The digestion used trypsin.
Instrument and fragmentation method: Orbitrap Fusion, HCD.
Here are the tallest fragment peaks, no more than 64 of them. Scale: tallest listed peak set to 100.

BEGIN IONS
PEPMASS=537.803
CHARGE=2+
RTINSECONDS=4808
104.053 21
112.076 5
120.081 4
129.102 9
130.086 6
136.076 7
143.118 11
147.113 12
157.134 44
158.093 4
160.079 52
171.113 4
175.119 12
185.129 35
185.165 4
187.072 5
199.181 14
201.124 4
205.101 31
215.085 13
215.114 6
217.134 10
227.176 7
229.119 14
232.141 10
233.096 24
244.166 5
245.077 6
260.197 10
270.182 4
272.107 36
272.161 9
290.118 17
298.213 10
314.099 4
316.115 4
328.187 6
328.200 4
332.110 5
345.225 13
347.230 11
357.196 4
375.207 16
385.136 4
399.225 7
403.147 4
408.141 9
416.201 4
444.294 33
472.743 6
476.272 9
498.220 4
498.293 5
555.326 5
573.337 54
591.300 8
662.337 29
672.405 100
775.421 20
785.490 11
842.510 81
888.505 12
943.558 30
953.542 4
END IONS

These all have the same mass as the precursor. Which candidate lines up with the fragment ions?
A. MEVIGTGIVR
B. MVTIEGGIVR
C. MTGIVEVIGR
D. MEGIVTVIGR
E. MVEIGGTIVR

MTGIVEVIGR, option C. b and y ions with a match: 3 for A, 3 for B, 11 for C, 5 for D and 2 for E.

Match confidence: 0.99
Ions assigned: 672.405 (y6), 842.510 (y8), 573.337 (y5), 272.107 (b3-H2O), 444.294 (y4), 205.101 (a2), 943.558 (y9), 233.096 (b2), 104.053 (imm M), 290.118 (b3), 229.119 (int VE), 215.085 (b2-H2O), 345.225 (y3), 175.119 (y1), 143.118 (int GI-CO), 785.490 (y7), 232.141 (y2), 272.161 (int TGI), 399.225 (int GIVE), 215.114 (y2-NH3), 328.187 (int VEV), 555.326 (y5-H2O), 328.200 (y3-NH3), 201.124 (int VE-CO), 270.182 (int GIV), 171.113 (int GI), 158.093 (y1-NH3)